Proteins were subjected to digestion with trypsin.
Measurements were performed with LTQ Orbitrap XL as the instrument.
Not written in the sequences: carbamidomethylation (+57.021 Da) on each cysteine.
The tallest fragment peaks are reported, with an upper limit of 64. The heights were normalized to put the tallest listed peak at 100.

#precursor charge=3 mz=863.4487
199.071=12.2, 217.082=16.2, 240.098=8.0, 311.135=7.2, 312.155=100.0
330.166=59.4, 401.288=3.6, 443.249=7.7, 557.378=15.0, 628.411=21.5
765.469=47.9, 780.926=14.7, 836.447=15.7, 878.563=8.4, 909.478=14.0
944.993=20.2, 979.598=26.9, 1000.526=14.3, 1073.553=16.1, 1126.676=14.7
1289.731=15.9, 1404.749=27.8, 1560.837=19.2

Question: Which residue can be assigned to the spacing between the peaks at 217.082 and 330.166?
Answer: The difference is 113.084, which corresponds to leucine or isoleucine (L/I), residue mass 113.084.

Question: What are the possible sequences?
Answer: DTLIEQAEQGVDYFTIHAGVLLR (confidence 0.99)

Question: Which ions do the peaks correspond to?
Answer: 199.07 (b2-H2O), 217.08 (b2), 312.16 (b3-H2O), 330.17 (b3), 401.29 (y3), 443.25 (b4), 557.38 (y5), 628.41 (y6), 765.47 (y7), 780.93 (y14++), 836.45 (y15-NH3++), 878.56 (y8), 909.48 (y16++), 944.99 (y17++), 979.60 (y9), 1000.53 (y18-NH3++), 1073.55 (y19++), 1126.68 (y10), 1289.73 (y11), 1404.75 (y12), 1560.84 (y14)

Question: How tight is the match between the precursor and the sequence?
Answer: By calculation the m/z is 863.4500, which means an error of -1.5 ppm.

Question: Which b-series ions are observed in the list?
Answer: b2, b3 and b4.

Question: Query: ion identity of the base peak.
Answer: You are looking at b3-H2O at m/z 312.155, which corresponds to the first 3 residues (DTL), charge 1+ after loss of water.